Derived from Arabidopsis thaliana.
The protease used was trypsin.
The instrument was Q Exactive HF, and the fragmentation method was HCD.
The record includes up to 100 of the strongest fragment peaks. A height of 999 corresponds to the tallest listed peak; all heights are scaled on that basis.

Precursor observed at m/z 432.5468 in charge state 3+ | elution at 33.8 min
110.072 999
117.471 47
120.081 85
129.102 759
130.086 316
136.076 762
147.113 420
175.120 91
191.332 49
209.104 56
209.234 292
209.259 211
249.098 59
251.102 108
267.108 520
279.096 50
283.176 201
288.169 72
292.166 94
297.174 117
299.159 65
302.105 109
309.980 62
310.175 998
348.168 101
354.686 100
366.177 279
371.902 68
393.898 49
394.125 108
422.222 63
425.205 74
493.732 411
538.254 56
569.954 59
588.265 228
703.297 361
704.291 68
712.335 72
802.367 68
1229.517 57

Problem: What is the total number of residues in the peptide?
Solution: 10 residues in total.

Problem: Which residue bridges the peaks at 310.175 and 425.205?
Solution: Subtraction gives 115.030, which matches the residue mass of aspartate (D) (115.027).

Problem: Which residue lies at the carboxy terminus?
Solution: It is lysine (K).

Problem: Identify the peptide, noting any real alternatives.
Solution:
1. HEVKVDYDYK (high, 99%)

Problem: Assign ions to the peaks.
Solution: Imm-H = 110.072 | y1-H2O = 129.102 | y1-NH3 = 130.086 | Imm-Y = 136.076 | y1 = 147.113 | b2-H2O = 249.098 | DY-CO internal = 251.102 | b2 = 267.108 | DY internal = 279.096 | b5-H2O++ = 288.169 | y2-H2O = 292.166 | b5++ = 297.174 | y2 = 310.175 | b3-H2O = 348.168 | b6++ = 354.686 | b3 = 366.177 | DYD internal = 394.125 | y3 = 425.205 | b8++ = 493.732 | y4 = 588.265 | y5 = 703.297 | y6 = 802.367

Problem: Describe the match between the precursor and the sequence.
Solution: m/z (calc) = 432.5471; error = -0.6 ppm.

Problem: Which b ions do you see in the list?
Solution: b2, b3, b5, b6 and b8.